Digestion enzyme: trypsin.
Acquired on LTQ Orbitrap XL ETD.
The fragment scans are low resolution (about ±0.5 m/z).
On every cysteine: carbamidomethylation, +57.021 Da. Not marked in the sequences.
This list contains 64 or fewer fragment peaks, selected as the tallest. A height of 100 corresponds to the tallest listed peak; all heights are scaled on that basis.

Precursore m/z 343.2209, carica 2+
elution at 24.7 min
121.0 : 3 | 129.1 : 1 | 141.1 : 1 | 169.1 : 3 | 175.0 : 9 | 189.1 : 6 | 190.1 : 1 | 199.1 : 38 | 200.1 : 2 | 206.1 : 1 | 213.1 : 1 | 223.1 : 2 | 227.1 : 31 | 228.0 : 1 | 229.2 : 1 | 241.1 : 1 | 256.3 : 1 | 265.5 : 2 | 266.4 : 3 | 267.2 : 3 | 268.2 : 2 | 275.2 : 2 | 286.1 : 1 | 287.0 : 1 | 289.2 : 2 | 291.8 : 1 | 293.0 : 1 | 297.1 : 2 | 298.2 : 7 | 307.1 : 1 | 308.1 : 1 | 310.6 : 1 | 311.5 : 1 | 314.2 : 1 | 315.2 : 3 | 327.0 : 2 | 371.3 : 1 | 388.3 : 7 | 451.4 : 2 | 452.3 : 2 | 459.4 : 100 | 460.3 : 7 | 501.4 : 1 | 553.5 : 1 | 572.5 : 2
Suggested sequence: ILAAAAR (prob. 60%)
Neutral mass: 684.427 Da
Matched peaks: 175.0 y1; 199.1 a2; 227.1 b2; 298.2 b3; 388.3 y4; 459.4 y5; 460.3 y5 isotope